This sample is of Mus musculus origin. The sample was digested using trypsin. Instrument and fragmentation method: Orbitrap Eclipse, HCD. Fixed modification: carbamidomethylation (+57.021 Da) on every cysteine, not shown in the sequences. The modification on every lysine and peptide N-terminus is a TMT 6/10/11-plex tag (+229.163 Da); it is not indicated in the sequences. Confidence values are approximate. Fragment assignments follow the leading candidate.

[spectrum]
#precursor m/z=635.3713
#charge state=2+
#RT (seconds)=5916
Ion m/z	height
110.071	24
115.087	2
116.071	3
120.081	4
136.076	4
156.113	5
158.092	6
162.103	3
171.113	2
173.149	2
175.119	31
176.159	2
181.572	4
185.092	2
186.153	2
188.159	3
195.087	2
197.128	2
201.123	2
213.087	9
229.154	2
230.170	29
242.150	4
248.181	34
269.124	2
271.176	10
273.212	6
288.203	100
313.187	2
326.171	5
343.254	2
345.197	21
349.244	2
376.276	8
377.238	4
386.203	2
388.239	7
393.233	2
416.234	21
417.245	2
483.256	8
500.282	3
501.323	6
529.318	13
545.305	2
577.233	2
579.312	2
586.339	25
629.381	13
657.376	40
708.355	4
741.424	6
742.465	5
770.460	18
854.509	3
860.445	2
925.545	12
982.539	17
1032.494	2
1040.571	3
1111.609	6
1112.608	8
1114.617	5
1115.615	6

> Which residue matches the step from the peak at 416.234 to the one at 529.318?
The interval measures 113.084 and matches leucine or isoleucine (L/I), residue mass 113.084.

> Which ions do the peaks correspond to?
175.119: y1; 288.203: y2; 500.282: y4; 741.424: y7; 854.509: y8; 925.545: y9; 345.197: b1; 416.234: b2; 529.318: b3; 586.339: b4; 657.376: b5; 770.460: b6; 982.539: b8; 158.092: y1-NH3; 271.176: y2-NH3; 386.203: y3-NH3; 483.256: y4-NH3; 388.239: a2; 501.323: a3; 629.381: a5; 742.465: a6; 171.113: internal LG; 185.092: internal PD-CO; 213.087: internal PD; 242.150: internal ALG; 313.187: internal ALGA; 326.171: internal LPD; 230.170: intact tag

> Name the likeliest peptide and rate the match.
  DALGALPDLR: 99%

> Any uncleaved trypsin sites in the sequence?
No site was missed.